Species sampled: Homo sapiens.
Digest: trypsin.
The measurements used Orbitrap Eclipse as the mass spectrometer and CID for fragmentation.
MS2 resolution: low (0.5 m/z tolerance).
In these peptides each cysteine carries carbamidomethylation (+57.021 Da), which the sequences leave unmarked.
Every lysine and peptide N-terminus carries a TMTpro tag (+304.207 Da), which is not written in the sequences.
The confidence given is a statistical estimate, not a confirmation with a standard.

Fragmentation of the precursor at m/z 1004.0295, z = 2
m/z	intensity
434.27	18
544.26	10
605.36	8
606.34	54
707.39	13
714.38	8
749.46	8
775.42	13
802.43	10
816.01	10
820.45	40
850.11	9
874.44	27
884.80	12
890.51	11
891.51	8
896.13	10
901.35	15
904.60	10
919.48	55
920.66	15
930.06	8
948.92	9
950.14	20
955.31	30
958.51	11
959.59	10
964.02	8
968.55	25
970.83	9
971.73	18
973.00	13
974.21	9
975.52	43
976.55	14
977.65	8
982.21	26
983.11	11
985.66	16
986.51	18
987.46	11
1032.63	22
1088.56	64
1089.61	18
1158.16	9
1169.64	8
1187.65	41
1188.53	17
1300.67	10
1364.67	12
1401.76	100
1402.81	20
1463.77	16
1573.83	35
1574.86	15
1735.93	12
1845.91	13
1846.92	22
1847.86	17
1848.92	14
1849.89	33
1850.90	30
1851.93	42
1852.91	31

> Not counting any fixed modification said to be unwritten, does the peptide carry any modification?
Modifications to report: none.

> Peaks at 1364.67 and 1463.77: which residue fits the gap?
Subtraction gives 99.10, which matches the residue mass of valine (V) (99.07).

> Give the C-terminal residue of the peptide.
Arginine, symbol R.

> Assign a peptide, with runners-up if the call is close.
EGDTLVLTCAVTGNPR (prob. 0.99)

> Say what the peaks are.
434.27 -> b1 | 544.26 -> y5 | 606.34 -> b3 | 707.39 -> b4 | 714.38 -> y7 | 802.43 -> b5-H2O | 820.45 -> b5 | 874.44 -> y8 | 919.48 -> b6 | 920.66 -> b6 iso1 | 958.51 -> y9-NH3 | 975.52 -> y9 | 976.55 -> y9 iso1 | 1032.63 -> b7 | 1088.56 -> y10 | 1089.61 -> y10 iso1 | 1169.64 -> y11-H2O | 1187.65 -> y11 | 1188.53 -> y11 iso1 | 1300.67 -> y12 | 1364.67 -> b10 | 1401.76 -> y13 | 1402.81 -> y13 iso1 | 1463.77 -> b11 | 1573.83 -> y15 | 1574.86 -> y15 iso1 | 1735.93 -> b14

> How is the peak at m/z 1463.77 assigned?
Identity of m/z 1463.77: b11 - the first 11 residues (EGDTLVLTCAV), charge 1+.

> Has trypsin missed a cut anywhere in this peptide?
Count: 0.

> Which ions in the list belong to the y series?
y5, y7, y8, y9, y10, y11, y12, y13 and y15.